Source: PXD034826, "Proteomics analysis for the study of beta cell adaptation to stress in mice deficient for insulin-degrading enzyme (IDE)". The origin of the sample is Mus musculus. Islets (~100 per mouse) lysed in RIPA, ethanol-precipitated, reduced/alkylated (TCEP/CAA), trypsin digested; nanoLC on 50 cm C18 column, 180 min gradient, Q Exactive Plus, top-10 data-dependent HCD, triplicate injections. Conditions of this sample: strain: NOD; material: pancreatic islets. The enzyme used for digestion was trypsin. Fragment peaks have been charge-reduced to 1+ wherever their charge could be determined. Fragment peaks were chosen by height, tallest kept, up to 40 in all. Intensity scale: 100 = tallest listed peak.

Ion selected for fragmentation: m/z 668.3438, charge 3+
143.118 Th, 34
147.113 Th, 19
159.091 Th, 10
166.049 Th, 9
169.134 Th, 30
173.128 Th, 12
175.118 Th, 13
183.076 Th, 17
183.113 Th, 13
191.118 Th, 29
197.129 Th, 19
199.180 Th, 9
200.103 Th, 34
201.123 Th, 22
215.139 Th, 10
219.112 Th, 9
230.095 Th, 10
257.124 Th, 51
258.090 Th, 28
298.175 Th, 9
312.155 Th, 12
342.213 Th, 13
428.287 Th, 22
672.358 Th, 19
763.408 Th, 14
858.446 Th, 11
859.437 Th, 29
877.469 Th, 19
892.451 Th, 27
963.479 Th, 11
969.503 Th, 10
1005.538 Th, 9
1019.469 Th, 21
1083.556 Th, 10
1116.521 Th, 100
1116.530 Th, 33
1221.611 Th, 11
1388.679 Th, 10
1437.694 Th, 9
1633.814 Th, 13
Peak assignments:
877.47  y7
1437.69  y12
1633.81  y14
200.10  b2
257.12  b3
183.08  b2-NH3
Rank 1: AQGLPVTC(+57.02)EVAPHHLFLN, probability 90%
Modifications: carbamidomethylation on C8; Mass error: +0.1 ppm; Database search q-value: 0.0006; Taxon: Mus musculus; Observed mass: 2002.010 Da; Specificity: one end was not made by the enzyme; Residues whose order the peaks leave open: A1-Q2, P5-V6, T7-A11, P12-N18